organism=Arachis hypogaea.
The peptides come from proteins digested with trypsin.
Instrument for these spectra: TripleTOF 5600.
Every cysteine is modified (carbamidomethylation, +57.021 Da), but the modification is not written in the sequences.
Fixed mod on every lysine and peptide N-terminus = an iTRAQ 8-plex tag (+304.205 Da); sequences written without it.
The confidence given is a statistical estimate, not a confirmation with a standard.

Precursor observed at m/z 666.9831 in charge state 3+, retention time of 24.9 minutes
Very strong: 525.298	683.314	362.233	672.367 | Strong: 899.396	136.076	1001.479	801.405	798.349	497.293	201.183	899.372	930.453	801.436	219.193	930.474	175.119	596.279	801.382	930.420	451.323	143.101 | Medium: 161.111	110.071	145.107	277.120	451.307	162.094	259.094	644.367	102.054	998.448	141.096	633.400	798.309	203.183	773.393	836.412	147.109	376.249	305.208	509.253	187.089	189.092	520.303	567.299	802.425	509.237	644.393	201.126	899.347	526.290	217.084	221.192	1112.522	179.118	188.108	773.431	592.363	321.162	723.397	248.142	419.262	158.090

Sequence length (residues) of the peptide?
It has 15 residues.

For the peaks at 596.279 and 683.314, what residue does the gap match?
Spacing 87.035 -> serine (S), residue mass 87.032.

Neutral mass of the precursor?
The expression (m/z − 1.00728) × 3 evaluates to 1997.927 Da.

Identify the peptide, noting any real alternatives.
1. GYFEEAVTDSSGNYR, 99%

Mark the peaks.
y1 = 175.119; y4 = 509.253; y5 = 596.279; y6 = 683.314; y7 = 798.349; y8 = 899.396; y9 = 998.448; b1 = 362.233; b2 = 525.298; b3 = 672.367; b4 = 801.405; b5 = 930.453; b6 = 1001.479; y1-NH3 = 158.090; y2-NH3 = 321.162; a2 = 497.293; a3 = 644.367; int TD = 217.084; int EE = 259.094; int FE = 277.120; Imm-E = 102.054; Imm-Y = 136.076

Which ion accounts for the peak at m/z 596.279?
The peak at m/z 596.279 is y5: the last 5 residues (SGNYR), charge 1+.

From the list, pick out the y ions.
y1, y4, y5, y6, y7, y8 and y9.